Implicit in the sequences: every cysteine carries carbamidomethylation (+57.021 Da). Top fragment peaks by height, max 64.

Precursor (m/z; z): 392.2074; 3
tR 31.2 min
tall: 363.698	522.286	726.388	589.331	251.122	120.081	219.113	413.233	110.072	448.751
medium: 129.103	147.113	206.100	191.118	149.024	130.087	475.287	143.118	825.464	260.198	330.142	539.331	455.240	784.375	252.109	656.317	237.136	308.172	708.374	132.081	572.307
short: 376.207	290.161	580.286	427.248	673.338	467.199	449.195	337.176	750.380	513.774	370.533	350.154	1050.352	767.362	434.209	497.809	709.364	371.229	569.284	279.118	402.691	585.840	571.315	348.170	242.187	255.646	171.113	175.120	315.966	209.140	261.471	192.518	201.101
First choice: MFAVHNSQLK
Match confidence: 99%
PTMs: none
Chemical formula: C52H83N15O14S
Calculated monoisotopic mass: 1173.5965 Da
Precursor mass error: +3.3 ppm
Explained intensity: 83%
Bonds covered: 8 of 9
Protein: Telomerase-binding protein EST1A (SMG6, Q86US8)
Protein positions: 947-956
Protein's organism: Homo sapiens
Neutral mass: 1173.600 Da
Residues whose order the peaks leave open: S7-Q8
Peak annotations:
  147.113 y1+
  260.198 y2+
  475.287 y4+
  589.331 y5+
  726.388 y6+
  363.698 y6++
  825.464 y7+
  413.233 y7++
  448.751 y8++
  522.286 y9++
  279.118 b2+
  350.154 b3+
  129.103 y1-H2O+
  130.087 y1-NH3+
  242.187 y2-H2O+
  371.229 y3-NH3+
  571.315 y5-H2O+
  572.307 y5-NH3+
  708.374 y6-H2O+
  709.364 y6-NH3+
  513.774 y9-NH3++
  251.122 a2+
  143.118 AV-CO internal
  171.113 AV internal
  191.118 FA-CO internal
  209.140 VH-CO internal
  219.113 FA internal
  237.136 VH internal
  252.109 HN internal
  308.172 AVH internal
  330.142 NSQ internal
  455.240 FAVH internal
  467.199 HNSQ internal
  110.072 imm(H)
  120.081 imm(F)

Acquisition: Source species: Homo sapiens. Fragmentation method: HCD.